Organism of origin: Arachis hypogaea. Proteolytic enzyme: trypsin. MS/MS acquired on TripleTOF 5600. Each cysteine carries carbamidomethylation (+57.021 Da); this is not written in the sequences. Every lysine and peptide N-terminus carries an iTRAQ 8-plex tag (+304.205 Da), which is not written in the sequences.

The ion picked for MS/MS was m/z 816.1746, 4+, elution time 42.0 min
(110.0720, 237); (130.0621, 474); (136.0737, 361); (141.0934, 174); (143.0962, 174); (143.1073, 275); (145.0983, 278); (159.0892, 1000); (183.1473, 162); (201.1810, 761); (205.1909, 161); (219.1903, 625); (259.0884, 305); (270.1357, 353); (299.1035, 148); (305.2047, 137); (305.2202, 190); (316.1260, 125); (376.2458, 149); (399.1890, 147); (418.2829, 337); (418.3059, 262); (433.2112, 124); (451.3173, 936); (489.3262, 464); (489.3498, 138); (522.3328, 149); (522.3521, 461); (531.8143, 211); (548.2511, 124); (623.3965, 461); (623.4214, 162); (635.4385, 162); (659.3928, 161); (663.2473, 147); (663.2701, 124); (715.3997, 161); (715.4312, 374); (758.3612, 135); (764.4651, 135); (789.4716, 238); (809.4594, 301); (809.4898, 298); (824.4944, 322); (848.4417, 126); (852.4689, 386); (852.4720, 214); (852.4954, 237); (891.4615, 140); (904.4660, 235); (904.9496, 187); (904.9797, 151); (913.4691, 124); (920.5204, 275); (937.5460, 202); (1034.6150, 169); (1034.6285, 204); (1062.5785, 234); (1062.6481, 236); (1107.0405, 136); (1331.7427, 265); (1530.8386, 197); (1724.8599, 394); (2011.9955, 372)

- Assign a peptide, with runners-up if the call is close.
  LAPEHPLPTAYDDTWEAIQWTAK
Confidence in the match: near certain, 99%

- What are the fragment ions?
  451.3173: y1 +K | 522.3521: y2 +A | 623.3965: y3 +T | 809.4898: y4 +W | 937.5460: y5 +Q | 489.3262: b2 +LA | 715.4312: b4 +PE | 852.4954: b5 +H | 531.8143: b7^2+ +PL | 1331.7427: b10 +PTA | 1724.8599: b13 +YDD | 913.4691: b14^2+ +T | 2011.9955: b15 +W | 920.5204: y5-NH3 | 904.4660: b14-H2O^2+ | 824.4944: a5 | 316.1260: internal WE | 110.0720: imm H | 136.0737: imm Y | 159.0892: imm W

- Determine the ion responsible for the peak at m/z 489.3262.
  Peak at m/z 489.3262, assigned b2: the first 2 residues (LA), charge 1+.

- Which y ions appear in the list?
  y1, y2, y3, y4 and y5.

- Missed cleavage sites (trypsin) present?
  No.